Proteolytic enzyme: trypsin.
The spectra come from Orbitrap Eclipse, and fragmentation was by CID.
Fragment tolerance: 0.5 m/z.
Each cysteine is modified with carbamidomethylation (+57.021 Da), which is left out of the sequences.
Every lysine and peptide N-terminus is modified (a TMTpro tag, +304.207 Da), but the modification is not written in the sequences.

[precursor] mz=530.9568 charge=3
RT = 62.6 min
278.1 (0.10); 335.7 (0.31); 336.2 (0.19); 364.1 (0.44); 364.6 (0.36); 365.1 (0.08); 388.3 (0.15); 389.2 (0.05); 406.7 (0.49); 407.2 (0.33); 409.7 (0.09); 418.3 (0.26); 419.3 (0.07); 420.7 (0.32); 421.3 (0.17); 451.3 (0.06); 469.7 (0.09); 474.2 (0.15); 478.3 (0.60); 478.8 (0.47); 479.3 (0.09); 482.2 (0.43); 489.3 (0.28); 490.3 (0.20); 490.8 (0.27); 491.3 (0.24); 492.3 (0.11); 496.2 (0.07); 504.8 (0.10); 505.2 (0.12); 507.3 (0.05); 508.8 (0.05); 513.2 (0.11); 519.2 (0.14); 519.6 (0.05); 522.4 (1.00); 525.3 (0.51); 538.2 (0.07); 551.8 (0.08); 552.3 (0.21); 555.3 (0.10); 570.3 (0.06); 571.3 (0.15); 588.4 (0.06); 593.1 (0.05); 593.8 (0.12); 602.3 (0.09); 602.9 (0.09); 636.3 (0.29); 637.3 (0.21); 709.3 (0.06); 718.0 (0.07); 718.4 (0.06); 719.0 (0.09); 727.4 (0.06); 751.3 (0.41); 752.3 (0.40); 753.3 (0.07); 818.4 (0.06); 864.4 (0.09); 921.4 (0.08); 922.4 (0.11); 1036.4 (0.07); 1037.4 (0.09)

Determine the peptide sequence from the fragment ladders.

The precursor at m/z 530.9568 with charge 3+ has a neutral mass of 1589.849 Da.

y-ion series, C-terminus onward, starting at 19.018 (water plus a proton):
y? 388.3: +369.3 = an unresolved gap
y? 489.3: +101.0 = T
y? 636.3: +147.0 = F
y? 751.3: +115.0 = D
y? 864.4: +113.1 = L/I
y? 921.4: +57.0 = G
y? 1036.4: +115.0 = D
Last y ion to whole peptide (MH+): 554.5 = tentatively H + L/I, or S + Y, after taking off the terminal +304.21, order unknown

b ions in order from the N-terminus, measured from a proton (1.007):
b1 418.3: +417.3 = L/I with the terminal +304.21
b2 555.3: +137.0 = H
b4 727.4: +172.1 = tentatively A + T, or D + G, order unknown

What the steps support is LHDGLDFT<gap 369.3>; they leave the rest open. Mass does not tell L from I, so L stands for either.

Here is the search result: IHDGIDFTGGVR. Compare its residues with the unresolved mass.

369.3 = GGVR (calculated 369.212)
Its calculated mass is 1589.849 Da, and the precursor gives 1589.849.

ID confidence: 99%
Annotation: 278.1 (b2²⁺); 335.7 (b3²⁺); 364.1 (b4²⁺); 388.3 (y4); 389.2 (y4 13C); 418.3 (b1); 419.3 (b1 13C); 420.7 (b5²⁺); 478.3 (b6²⁺); 489.3 (y5); 519.2 (y10²⁺); 525.3 (precursor-H2O³⁺); 552.3 (b7²⁺); 555.3 (b2); 602.3 (b8²⁺); 636.3 (y6); 727.4 (b4); 751.3 (y7); 864.4 (y8); 921.4 (y9); 1036.4 (y10)